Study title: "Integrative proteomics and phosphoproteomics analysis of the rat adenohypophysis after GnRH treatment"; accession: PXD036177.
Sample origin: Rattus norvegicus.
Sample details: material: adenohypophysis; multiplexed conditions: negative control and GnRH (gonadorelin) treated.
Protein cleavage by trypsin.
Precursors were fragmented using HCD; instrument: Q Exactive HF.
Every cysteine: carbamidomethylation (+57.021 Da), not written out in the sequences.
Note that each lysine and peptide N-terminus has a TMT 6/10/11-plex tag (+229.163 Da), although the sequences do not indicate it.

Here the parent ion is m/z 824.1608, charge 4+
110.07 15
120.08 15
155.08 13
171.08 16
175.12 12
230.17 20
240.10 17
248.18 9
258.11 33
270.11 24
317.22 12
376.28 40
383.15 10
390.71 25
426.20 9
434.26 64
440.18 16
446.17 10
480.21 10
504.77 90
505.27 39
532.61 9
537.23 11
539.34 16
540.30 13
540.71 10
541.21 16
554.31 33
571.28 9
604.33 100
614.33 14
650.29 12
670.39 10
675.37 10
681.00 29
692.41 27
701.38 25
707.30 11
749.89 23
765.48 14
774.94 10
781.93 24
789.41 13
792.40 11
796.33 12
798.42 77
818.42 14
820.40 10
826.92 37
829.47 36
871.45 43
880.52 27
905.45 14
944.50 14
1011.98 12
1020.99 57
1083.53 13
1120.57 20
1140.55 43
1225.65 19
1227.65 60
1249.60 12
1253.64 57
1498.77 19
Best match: GFP(ox)GPP(ox)GPDGLP(ox)GSMGPP(ox)GTPSVDHGFLVTR
Conf.: 55%
Lower-ranked matches: GFP(ox)GPP(ox)GPDGLPGSM(ox)GPP(ox)GTPSVDHGFLVTR, probability 15%
Assigned peaks (first sequence): immonium H = 110.07, immonium F = 120.08, int GP = 155.08, int P(ox)G = 171.08, y(1)+ = 175.12, cleaved tag = 230.17, int P(ox)GS-H2O = 240.10, int P(ox)GS = 258.11, int GPD = 270.11, b(2)+ = 434.26, int P(ox)GPDG = 440.18, int P(ox)GSMG = 446.17, int PP(ox)GPD = 480.21, y(15)+++ = 532.61, b(4)+ = 604.33, y(11)++ = 614.33, y(20)+++ = 681.00, y(6)+ = 692.41, b(5)+ = 701.38, y(14)++ = 749.89, y(15)-H2O++ = 789.41, y(15)++ = 798.42, y(16)++ = 826.92, y(7)+ = 829.47, b(7)+ = 871.45, y(8)+ = 944.50, y(20)-H2O++ = 1011.98, y(20)++ = 1020.99, b(9)+ = 1083.53, b(10)+ = 1140.55, a(11)+ = 1225.65, y(11)+ = 1227.65, b(11)+ = 1253.64, y(14)+ = 1498.77